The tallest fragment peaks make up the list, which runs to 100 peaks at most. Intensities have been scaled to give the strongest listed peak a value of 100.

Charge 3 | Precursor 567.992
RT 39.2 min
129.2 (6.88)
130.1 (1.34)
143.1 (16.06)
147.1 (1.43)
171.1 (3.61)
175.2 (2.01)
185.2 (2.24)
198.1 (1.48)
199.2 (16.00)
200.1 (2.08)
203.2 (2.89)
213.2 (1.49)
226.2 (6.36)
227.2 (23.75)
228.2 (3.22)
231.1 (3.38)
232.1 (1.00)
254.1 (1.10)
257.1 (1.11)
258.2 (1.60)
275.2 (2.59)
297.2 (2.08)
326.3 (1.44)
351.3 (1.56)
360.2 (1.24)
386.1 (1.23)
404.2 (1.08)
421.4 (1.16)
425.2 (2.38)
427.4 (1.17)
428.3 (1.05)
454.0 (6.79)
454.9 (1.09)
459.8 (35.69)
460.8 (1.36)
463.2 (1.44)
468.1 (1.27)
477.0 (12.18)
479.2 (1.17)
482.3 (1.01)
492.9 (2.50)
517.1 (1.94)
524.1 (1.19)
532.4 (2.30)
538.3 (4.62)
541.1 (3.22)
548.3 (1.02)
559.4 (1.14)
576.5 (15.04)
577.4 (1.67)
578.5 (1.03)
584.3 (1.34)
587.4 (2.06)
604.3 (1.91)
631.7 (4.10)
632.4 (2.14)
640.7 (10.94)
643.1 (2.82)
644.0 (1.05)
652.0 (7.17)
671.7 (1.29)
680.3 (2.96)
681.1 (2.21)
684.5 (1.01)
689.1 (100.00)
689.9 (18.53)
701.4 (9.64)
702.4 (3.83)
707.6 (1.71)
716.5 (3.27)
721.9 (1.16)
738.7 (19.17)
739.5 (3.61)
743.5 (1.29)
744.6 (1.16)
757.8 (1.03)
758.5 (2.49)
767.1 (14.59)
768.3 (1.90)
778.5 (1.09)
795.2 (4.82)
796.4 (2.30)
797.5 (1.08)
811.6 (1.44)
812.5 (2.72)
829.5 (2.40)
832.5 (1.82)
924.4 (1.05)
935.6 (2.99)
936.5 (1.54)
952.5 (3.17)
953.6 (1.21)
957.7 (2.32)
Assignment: LLVPQAQPPMPAQRR (very strong, 99%)
Modified residues: none; Formula: C75H128N24O19S; Monoisotopic mass: 1700.9508 Da; Bonds covered: 9 of 14; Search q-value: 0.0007; From protein: SWI/SNF-related matrix-associated actin-dependent regulator of chromatin subfamily D member 2 (SMARCD2, Q92925); Residues: 119-133; Organism: Homo sapiens; Measured neutral mass: 1700.954 Da; Stretches of unproven order: A6-Q7, P11-R14
Assignments: 175.2 y1+, 758.5 y6+, 952.5 y8+, 477.0 y8++, 576.5 y10++, 640.7 y11++, 689.1 y12++, 459.8 y12+++, 738.7 y13++, 795.2 y14++, 227.2 b2+, 538.3 b10++, 829.5 b8-H2O+, 199.2 a2+, 953.6 y8+ isotope

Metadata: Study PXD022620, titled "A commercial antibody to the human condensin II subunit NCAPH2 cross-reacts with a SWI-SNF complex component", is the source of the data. The sample was obtained from Homo sapiens. Experimental condition: extract: on-bead tryptic digest of immunoprecipitate; method: Orbitrap Fusion. The digest was prepared with trypsin. Ions fragmented via HCD. Fragments were measured at unit resolution, so match them within 0.5 m/z.